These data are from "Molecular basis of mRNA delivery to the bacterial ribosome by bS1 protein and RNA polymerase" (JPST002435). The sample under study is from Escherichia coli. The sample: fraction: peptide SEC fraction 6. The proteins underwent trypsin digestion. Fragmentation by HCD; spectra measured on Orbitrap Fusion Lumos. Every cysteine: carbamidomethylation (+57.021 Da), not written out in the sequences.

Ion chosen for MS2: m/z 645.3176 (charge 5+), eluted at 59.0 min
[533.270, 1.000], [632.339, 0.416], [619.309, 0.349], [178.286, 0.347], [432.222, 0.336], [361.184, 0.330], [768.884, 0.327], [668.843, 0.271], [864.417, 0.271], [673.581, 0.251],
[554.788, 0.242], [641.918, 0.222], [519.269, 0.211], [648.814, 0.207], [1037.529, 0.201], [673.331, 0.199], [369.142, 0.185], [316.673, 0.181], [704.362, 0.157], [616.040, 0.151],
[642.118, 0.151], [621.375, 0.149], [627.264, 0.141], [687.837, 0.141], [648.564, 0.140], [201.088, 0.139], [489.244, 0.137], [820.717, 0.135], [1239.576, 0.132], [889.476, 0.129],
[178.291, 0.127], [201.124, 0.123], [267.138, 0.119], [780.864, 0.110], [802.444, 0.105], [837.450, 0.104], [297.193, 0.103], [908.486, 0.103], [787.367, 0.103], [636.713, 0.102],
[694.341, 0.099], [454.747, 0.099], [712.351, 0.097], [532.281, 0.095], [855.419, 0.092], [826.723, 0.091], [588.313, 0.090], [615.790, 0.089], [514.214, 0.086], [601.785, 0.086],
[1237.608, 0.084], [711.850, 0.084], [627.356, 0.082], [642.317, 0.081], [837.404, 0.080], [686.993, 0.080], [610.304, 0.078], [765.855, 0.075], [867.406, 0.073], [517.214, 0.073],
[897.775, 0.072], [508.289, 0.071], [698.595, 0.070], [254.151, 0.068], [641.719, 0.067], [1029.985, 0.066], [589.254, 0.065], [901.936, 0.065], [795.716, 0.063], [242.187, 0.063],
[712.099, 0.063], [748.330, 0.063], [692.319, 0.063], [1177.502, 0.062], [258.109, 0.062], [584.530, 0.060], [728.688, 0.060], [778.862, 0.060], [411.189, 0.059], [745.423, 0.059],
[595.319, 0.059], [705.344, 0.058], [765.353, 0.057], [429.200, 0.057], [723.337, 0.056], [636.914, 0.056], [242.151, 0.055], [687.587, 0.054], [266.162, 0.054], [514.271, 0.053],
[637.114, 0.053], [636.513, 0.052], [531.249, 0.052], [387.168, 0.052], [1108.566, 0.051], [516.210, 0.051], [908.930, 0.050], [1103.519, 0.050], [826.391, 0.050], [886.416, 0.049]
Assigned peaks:
ion	m/z
y3+ +GER	361.184
y4+ +A	432.222
y5+ +T	533.270
y5++	267.138
y6+ +V	632.339
y6++	316.673
y7+ +L	745.423
y8+ +G	802.444
y9+ +S	889.476
y13++	723.337
y14++ +Q	787.367
b2+ +KH	266.162
b4+ +EI	508.289
b5+ +I	621.375
b7+ +SE	837.450
b8+ +A	908.486
b8++	454.747
b9+ +E	1037.529
b9++	519.269
b10+ +A	1108.566
b10++	554.788
b11+ +E	1237.608
b11++	619.309
b12++ +V	668.843
b13++ +A	704.362
b14++ +E	768.884
b18++	1029.985
b18+++	686.993
b19++ +F	1103.519
b22++ +QSG	1239.576
b22+++	826.723
b23+++ +L	864.417
b11-H2O++	610.304
prec-H2O^5	641.719
prec-NH3^5	641.918
internal EA	201.088
internal IS	201.124
internal IQ	242.151
internal AGE	258.109
internal EAEV	429.200
prec-NH3^5 isotope	642.118
prec-NH3^5 2nd isotope	642.317
Sequences that fit:
- KHEIISEAEAEVAEIQEQFQSGLVTAGER and an aluminium ion in place of three protons (+23.958 Da), position not fixed by the fragments [90%]
Source protein: DNA-directed RNA polymerase subunit beta' (rpoC, P0A8T8)
Residues: 650-678
Observed mass: 3221.552 Da